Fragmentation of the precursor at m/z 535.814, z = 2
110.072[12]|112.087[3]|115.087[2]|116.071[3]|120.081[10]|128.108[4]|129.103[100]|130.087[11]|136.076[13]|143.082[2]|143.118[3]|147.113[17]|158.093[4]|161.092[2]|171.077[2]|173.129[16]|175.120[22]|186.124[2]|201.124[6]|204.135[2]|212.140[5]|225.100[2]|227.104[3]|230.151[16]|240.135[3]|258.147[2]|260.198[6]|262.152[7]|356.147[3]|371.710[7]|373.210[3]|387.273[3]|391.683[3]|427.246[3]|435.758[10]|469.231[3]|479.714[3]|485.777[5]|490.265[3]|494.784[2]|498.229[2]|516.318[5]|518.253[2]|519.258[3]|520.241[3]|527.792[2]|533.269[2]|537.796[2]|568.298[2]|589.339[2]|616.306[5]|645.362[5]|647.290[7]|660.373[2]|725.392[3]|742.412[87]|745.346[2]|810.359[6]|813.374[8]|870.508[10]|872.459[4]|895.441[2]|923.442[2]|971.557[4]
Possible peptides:
#1 VTKPEELVR (99%)
Modifications: none
Calculated mass: 1069.6132 Da
Bond coverage: 7 of 8
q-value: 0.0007
Precursor neutral mass: 1069.613 Da
Assignments: {"y1": 175.120, "y3": 387.273, "y4": 516.318, "y5": 645.362, "y6": 742.412, "y6^2": 371.710, "y7": 870.508, "y7^2": 435.758, "y8": 971.557, "b2": 201.124, "y1-17": 158.093, "y6-17": 725.392, "y7-17^2": 427.246, "a2": 173.129, "internal PEE": 356.147, "internal PEEL": 469.231, "internal PEELV": 568.298, "imm. R-17": 112.087}

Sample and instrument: The enzyme used for digestion was trypsin. The fragmentation method was HCD.